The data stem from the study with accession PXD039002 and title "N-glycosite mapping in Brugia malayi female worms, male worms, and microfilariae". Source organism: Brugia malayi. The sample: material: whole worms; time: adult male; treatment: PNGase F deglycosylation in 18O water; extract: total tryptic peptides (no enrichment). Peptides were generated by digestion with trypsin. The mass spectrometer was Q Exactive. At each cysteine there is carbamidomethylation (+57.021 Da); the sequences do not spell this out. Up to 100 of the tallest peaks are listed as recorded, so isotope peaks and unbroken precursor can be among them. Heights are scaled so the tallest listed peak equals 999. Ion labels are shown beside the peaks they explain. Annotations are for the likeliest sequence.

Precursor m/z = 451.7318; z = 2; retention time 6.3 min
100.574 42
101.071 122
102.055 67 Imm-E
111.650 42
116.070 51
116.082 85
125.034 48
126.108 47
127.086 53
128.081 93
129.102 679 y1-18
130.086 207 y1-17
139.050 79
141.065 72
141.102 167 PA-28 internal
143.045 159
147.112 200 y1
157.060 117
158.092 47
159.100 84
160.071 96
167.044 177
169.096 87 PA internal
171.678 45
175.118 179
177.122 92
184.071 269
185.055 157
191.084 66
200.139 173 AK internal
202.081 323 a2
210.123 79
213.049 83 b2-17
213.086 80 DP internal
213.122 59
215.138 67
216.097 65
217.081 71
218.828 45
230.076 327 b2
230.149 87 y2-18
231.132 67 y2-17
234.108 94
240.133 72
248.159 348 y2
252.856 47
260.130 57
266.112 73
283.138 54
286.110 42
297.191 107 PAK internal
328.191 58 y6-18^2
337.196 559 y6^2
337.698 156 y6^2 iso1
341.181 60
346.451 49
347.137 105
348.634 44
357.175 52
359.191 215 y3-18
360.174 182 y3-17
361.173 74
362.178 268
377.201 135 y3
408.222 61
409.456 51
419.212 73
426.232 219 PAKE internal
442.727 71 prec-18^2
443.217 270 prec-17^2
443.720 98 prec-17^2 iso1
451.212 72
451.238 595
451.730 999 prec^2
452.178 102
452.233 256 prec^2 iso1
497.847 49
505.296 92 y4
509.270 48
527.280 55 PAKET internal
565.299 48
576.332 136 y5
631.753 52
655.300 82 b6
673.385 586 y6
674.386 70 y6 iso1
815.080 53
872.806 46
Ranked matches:
1. NDPAKETK: 0.99
Mods: none | Chemical formula: C37H63N11O15 | Mass error: -1.6 ppm | Share of listed intensity explained: 59% | Bonds covered: 6 of 7 | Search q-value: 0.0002 | Neutral mass: 901.449 Da